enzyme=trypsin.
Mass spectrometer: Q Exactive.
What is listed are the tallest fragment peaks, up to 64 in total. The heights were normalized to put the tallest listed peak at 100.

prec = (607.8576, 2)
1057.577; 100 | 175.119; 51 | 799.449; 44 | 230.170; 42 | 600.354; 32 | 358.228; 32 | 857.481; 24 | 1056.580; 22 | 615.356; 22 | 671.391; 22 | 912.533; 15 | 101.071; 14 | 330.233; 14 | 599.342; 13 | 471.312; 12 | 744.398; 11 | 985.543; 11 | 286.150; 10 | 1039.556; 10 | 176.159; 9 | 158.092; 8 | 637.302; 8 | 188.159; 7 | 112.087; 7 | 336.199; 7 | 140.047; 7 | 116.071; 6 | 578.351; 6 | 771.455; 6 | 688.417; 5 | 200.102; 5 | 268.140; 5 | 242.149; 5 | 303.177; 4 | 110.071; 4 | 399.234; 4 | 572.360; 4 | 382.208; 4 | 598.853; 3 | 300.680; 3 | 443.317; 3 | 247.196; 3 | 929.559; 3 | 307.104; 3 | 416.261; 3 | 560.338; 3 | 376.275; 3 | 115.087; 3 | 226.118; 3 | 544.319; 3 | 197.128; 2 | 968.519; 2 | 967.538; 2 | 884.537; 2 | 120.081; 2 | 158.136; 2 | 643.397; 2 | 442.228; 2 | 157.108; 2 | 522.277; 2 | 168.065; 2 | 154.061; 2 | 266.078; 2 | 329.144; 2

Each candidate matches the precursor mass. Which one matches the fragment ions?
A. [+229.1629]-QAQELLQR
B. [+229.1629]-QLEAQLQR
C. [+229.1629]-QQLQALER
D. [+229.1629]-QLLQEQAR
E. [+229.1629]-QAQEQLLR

It is B, [+229.1629]-QLEAQLQR.

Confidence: 99%
Annotated peaks:
| m/z | ion |
|---|---|
| 101.071 | Q immonium |
| 112.087 | R-NH3 immonium |
| 157.108 | y1-H2O |
| 158.092 | y1-NH3 |
| 175.119 | y1 |
| 200.102 | internal AQ |
| 230.170 | tag ion |
| 242.149 | internal QL |
| 286.150 | y2-NH3 |
| 303.177 | y2 |
| 329.144 | internal EAQ |
| 330.233 | a1 |
| 358.228 | b1 |
| 399.234 | y3-NH3 |
| 416.261 | y3 |
| 442.228 | internal LEAQ |
| 443.317 | a2 |
| 471.312 | b2 |
| 544.319 | y4 |
| 572.360 | a3 |
| 598.853 | p-H2O++ |
| 599.342 | p-NH3++ |
| 600.354 | b3 |
| 615.356 | y5 |
| 643.397 | a4 |
| 671.391 | b4 |
| 744.398 | y6 |
| 771.455 | a5 |
| 799.449 | b5 |
| 857.481 | y7 |
| 884.537 | a6 |
| 912.533 | b6 |